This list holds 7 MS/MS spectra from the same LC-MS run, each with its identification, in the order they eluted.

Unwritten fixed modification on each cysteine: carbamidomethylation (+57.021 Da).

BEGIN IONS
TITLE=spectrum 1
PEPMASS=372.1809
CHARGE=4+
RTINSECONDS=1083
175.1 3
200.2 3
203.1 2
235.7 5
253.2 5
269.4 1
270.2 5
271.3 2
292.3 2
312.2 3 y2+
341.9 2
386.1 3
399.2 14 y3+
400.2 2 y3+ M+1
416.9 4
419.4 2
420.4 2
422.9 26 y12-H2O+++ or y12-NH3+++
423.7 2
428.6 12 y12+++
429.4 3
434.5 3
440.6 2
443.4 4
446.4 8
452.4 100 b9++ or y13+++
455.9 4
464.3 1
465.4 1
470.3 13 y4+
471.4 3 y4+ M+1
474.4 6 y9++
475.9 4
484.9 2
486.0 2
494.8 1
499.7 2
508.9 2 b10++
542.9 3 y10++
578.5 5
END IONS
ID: MAQAHGYGSIASHR
Certainty: near certain, 99%

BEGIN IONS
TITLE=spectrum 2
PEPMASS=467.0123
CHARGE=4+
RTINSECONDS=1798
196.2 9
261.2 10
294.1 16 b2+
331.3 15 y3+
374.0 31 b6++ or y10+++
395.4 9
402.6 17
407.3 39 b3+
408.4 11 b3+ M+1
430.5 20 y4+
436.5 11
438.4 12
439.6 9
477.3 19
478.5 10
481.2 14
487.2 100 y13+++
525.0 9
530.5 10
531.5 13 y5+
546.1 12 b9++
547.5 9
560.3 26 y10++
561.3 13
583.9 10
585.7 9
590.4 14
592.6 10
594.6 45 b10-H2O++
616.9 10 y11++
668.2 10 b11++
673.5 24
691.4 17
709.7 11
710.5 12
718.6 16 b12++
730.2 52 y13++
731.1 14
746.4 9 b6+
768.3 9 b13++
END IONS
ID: RHLPELKESDETVAIK
Certainty: near certain, 99%

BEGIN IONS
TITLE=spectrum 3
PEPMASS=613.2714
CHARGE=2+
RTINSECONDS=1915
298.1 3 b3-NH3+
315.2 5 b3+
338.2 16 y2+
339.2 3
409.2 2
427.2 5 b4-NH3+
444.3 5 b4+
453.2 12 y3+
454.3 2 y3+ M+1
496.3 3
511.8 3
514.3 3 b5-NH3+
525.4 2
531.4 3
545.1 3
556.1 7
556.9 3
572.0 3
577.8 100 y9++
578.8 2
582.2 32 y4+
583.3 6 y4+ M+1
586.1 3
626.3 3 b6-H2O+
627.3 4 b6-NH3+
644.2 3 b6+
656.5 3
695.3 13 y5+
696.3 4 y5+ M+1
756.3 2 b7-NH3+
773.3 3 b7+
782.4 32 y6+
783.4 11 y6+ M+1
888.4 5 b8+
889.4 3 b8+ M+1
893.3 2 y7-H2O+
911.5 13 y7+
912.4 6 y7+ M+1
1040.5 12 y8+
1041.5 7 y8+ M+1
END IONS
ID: ANEESLEDYR
Certainty: near certain, 99%

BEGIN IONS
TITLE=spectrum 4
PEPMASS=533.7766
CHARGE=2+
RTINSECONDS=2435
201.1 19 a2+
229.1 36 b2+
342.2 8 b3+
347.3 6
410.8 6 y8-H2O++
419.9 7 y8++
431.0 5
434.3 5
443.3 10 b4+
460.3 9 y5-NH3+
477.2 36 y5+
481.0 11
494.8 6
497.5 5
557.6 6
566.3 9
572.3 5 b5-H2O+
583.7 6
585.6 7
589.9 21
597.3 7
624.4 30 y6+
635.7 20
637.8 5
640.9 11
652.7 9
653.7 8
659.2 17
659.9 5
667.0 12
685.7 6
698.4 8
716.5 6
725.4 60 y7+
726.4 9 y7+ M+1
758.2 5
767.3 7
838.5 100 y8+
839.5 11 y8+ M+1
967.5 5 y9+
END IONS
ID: VEITFADGSK
Certainty: near certain, 99%

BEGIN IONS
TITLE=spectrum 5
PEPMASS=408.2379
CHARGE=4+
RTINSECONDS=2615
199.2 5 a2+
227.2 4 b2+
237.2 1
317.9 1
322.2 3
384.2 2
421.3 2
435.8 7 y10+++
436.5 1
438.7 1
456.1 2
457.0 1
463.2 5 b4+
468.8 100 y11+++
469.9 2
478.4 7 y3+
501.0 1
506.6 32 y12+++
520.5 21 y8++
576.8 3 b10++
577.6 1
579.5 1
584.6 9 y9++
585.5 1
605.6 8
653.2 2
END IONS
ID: LLVHQEYLGVFRR
Certainty: near certain, 99%

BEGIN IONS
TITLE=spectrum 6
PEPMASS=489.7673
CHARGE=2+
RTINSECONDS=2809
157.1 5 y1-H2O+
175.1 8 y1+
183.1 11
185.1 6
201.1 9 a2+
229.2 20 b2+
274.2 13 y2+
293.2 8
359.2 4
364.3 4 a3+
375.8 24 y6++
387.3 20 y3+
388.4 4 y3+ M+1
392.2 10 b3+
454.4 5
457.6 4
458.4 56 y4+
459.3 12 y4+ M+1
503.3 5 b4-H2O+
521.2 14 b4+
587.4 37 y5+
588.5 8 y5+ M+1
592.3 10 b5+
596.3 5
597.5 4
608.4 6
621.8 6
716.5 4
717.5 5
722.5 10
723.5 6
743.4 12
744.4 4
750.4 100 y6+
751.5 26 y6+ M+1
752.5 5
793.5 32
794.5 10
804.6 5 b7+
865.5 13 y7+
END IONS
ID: LDYEAIVR
Certainty: near certain, 99%

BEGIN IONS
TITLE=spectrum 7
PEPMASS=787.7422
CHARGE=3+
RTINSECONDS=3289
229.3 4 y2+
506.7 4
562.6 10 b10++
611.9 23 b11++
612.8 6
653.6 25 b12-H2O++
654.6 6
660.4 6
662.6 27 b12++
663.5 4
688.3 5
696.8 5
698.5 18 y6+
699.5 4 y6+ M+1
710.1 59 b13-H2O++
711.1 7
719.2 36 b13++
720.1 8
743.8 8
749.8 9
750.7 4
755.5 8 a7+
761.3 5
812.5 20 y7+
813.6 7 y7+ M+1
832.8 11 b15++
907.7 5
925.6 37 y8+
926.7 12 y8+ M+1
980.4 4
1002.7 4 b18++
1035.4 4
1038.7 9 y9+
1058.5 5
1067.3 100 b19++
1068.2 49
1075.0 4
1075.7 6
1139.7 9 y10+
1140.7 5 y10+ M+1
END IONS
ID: M(+15.99)GPDRPIPDQVTIINPKDEPL
Certainty: very likely, 90%

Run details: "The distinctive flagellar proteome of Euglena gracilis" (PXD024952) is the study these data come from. The sample material stems from Euglena gracilis. Sample details: strain: Z1; medium: Hutner's medium; material: flagellar fraction. The protease used was trypsin. Recorded with CID fragmentation (instrument: LTQ Orbitrap Velos). Fragment masses are of low resolution, good to about 0.5 m/z.